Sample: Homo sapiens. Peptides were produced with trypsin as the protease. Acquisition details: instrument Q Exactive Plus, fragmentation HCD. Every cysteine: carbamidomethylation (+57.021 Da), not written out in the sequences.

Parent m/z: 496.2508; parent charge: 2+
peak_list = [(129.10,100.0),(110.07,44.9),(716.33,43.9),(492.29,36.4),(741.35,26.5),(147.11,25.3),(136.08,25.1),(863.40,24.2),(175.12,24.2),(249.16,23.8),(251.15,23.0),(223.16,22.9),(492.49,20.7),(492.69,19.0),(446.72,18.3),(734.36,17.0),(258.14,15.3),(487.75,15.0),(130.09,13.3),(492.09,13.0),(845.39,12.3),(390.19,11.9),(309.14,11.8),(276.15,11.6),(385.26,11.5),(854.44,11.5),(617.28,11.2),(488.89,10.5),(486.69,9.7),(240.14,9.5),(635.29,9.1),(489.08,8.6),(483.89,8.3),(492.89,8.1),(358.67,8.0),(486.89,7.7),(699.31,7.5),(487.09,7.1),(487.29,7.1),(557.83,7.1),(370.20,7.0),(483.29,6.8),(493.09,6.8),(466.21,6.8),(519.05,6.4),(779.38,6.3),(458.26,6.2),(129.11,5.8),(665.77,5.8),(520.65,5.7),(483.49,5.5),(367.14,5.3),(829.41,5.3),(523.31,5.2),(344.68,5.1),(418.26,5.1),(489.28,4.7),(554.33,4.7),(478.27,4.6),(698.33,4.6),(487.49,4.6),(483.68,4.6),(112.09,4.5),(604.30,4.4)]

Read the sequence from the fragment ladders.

Precursor m/z = 496.2508, charge = 2+, neutral mass = 990.487 Da.

Start at 19.018 (water plus a proton) and follow the y series from the C-terminus:
y1 147.11: +128.09 = K
y2 276.15: +129.04 = E
y? 635.29: +359.14 = an open gap
y? 734.36: +99.07 = V
y? 863.40: +129.04 = E
From the last y ion to the whole peptide (MH+): 128.09 = K

b series, read from the N-terminus, starting from a proton (1.007):
b2 258.14: +257.13 = a gap consistent with A + W, or E + K, or R + T
b4 458.26: +200.12 = a gap consistent with L/I + S, or T + V
b6 716.33: +258.07 = possibly E + E
b7 845.39: +129.06 = E
How far from the last b ion to MH+ minus water? 128.09 = K

The complement of y 635.29 lies 101.05 from b 458.26: T

That gives KEVT[258.07 Da]EK; these steps do not settle the rest.

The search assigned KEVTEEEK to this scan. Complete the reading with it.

258.07 = EE (calculated 258.085)
Whole peptide: calculated 990.487 Da, measured 990.487.

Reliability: strong
Competing matches: HLHNDVEK: very weak
Matched peaks for the first candidate: 129.10 y1-H2O, 716.33 b6, 147.11 y1, 863.40 y7, 734.36 y6, 258.14 b2, 130.09 y1-NH3, 845.39 b7, 309.14 y5-H2O^2, 276.15 y2, 617.28 y5-H2O, 240.14 b2-H2O, 635.29 y5, 358.67 b6^2, 699.31 b6-NH3, 458.26 b4, 698.33 b6-H2O